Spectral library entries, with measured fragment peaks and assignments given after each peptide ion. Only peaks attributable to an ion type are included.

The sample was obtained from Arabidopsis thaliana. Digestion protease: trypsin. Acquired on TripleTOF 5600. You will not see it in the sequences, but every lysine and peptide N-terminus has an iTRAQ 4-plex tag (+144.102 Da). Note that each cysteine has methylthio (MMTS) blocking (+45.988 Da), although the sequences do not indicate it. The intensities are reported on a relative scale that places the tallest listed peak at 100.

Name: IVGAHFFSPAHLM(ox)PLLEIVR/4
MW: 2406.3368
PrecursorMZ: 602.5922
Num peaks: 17
145.1114 55 tag ion
230.1984 30 a(1)
258.1946 50 b(1)
356.2166 20 internal-LLE
420.2627 22 y(7)++
436.9030 25 b(11)+++
485.3288 40 b(4)
586.3245 35 b(10)++
594.3882 40 a(5)
622.3688 45 b(5)
629.3964 35 y(5)
742.4758 16 y(6)
839.5494 100 y(7)
922.5707 69 y(8)-CH4SO
986.5761 25 y(8)
1099.6567 15 y(9)
1638.9249 62 y(14)
Est. probability: 0.85
Alternatives: IVGAHFFSPAHIM(ox)PLLEIVR (confidence 0.10)

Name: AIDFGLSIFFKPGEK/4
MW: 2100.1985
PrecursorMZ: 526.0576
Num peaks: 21
291.2115 28 y(1)
329.2296 17 b(2)
420.2496 12 y(2)
423.7641 14 y(5)++
444.2579 51 b(3)
477.2746 18 y(3)
521.5561 8 p-H2O++++
574.3302 100 y(4)
574.3466 29 internal-FKPG
591.3212 19 b(4)
648.3500 100 b(5)
680.4238 9 internal-IFFK
761.4329 43 b(6)
830.4457 43 b(7)-H2O
848.4714 30 b(7)
943.5183 13 y(14)++
961.5516 10 b(8)
993.5743 28 y(6)
1140.6537 84 y(7)
1253.7327 15 y(8)
1340.7794 37 y(9)
Est. probability: 0.99

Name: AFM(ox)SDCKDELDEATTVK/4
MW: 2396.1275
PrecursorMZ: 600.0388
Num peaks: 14
216.1458 48 b(1)
390.2879 67 y(2)
491.3272 100 y(3)
510.2556 19 b(3)
595.5389 88 p-H2O++++
595.7839 35 p-NH3++++
663.4172 33 y(5)
689.2859 29 b(9)++
712.3176 33 b(5)
745.8179 19 b(10)++
894.3948 35 b(13)-H2O++
903.3839 35 b(13)++
944.9193 26 b(14)-H2O++
1605.7113 60 b(11)
Est. probability: 0.99